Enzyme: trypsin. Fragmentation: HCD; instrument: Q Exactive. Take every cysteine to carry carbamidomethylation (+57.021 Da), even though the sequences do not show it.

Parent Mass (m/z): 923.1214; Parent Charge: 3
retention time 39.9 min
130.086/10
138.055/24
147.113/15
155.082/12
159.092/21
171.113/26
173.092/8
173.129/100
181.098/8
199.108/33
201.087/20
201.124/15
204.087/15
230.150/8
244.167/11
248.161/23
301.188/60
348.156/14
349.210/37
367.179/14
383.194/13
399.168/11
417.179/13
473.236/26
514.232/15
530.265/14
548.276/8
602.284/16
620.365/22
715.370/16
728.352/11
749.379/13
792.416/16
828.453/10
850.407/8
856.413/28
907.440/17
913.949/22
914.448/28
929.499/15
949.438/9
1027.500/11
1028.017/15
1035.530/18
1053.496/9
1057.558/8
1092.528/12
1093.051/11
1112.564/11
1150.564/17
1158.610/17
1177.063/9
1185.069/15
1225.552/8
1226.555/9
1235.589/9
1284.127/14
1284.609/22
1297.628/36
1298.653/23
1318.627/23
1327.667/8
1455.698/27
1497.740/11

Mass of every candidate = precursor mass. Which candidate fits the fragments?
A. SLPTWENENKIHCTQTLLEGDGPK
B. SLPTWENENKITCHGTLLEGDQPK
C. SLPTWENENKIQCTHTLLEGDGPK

Answer: A

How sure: 99%
Annotated peaks:
mz,ion
130.086,y1-NH3
147.113,y1
159.092,imm W
173.129,a2
201.124,b2
244.167,y2
301.188,y3
399.168,int(TWE-H2O)
417.179,int(TWE)
473.236,y5
514.232,int(PTWE)
602.284,y6
715.370,y7
728.352,y13 2+
828.453,y8
856.413,y22 3+
929.499,y9
1027.500,y18 2+
1057.558,y10
1158.610,y11
1185.069,y20 2+
1225.552,b21-NH3 2+
1235.589,y21 2+
1284.127,y22 2+
1318.627,y12
1455.698,y13